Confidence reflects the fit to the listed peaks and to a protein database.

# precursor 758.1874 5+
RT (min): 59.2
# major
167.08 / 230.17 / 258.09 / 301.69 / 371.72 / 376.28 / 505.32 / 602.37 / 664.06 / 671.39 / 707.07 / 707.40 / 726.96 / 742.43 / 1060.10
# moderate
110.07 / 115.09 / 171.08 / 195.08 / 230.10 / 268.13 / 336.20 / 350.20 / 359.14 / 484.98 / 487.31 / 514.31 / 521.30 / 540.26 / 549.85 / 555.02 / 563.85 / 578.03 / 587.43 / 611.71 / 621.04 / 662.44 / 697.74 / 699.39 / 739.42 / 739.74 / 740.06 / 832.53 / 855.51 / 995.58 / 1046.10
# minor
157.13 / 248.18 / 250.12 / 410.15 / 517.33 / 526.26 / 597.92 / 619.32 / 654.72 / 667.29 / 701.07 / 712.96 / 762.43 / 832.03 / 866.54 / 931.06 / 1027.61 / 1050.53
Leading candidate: (+229.16)-K(+229.16)HIK(+229.16)EEPLS(+79.97)EEEPC(+57.02)TSTAIAS(+79.97)PEK(+229.16) (high, 99%)
PTMs: a TMT 6/10/11-plex tag on the N-terminus, a TMT 6/10/11-plex tag on K1, a TMT 6/10/11-plex tag on K4, phosphorylation on S9, carbamidomethylation on C14, phosphorylation on S21 and a TMT 6/10/11-plex tag on K24
Elemental formula: C147[13C]16H270N34[15N]4O57P2S
Precursor error: -0.1 ppm
Backbone bonds with an ion: 9 of 23
Protein match: Nucleolar protein 58 (NOP58, Q9Y2X3)
Location: 494-517
Organism: Homo sapiens
Assigned peaks:
110.07 imm(H)
230.10 internal PC(+57.02)-CO
230.17 tag ion
258.09 internal PC(+57.02)
301.69 y_3^2+
336.20 y_4-H3PO4^2+
359.14 internal PC(+57.02)T
371.72 y_5-H3PO4^2+
376.28 y_1
484.98 b_6^3+
487.31 y_2-H2O
505.32 y_2
517.33 b_7^3+
555.02 b_8^3+
587.43 b_1
597.92 b_4^2+
602.37 y_3
662.44 b_5^2+
671.39 y_4-H3PO4
726.96 b_6^2+
742.43 y_5-H3PO4
832.03 b_8^2+
832.53 b_8^2+ M+1
855.51 y_6-H3PO4
866.54 b_9-H3PO4^2+
931.06 b_10-H3PO4^2+
995.58 b_11-H3PO4^2+
1060.10 b_12-H3PO4^2+

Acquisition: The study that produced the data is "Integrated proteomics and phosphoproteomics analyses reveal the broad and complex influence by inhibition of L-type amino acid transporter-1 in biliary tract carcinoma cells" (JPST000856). Sample: Homo sapiens. Recorded for this sample: strain: KKU-213; material: biliary tract cancer cells; extract: IMAC phosphopeptide enrichment. The protease here was trypsin. Instrument = Q Exactive.